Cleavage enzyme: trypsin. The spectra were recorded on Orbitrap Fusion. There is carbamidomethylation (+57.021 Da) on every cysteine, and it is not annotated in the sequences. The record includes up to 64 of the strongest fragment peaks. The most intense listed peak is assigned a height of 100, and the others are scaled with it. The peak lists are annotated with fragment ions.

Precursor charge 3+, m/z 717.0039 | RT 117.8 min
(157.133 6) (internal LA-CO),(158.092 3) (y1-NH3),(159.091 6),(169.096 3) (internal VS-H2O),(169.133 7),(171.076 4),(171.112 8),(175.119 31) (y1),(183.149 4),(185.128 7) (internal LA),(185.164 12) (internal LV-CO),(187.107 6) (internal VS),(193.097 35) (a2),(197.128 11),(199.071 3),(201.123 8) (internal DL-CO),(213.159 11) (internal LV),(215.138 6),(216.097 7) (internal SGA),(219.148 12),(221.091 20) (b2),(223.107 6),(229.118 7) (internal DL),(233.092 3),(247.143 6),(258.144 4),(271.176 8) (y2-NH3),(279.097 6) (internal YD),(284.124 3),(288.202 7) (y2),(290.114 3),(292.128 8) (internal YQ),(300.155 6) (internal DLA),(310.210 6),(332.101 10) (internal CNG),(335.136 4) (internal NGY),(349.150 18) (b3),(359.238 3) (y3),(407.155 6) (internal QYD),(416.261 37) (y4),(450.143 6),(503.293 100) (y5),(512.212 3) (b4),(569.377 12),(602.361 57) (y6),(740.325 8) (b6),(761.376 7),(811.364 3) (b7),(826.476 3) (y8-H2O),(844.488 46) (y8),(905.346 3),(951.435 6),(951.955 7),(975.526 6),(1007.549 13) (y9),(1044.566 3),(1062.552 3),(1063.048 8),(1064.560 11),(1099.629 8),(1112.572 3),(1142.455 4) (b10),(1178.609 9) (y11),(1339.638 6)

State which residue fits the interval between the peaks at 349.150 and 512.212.
Observed difference: 163.062. Matching residue: tyrosine (Y). Residue mass: 163.063.

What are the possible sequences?
GYQYDLACNGYELVSGAIR
Reliability: 99%

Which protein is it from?
Aspartate--tRNA(Asp/Asn) ligase (aspS, Q5LUX6, Ruegeria pomeroyi), residues 477 to 495.